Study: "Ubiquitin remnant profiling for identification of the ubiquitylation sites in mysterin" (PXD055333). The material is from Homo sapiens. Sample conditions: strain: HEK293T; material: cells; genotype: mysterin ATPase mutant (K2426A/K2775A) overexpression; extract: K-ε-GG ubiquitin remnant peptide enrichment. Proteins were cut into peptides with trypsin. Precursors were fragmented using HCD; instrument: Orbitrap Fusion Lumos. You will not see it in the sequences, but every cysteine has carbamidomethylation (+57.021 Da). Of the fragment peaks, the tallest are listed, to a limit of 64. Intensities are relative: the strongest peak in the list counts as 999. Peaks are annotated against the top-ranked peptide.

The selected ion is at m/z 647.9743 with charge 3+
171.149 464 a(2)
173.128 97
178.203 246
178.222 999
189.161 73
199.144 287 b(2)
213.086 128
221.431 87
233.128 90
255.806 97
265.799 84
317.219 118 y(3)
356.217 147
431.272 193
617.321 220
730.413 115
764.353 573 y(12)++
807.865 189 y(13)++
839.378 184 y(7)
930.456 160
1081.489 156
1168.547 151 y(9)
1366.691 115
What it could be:
- VVESPDFSK[GG]DEDYLGK, 0.90
PTMs: a diglycine remnant of ubiquitin on K9
Formula: C85H128N20O32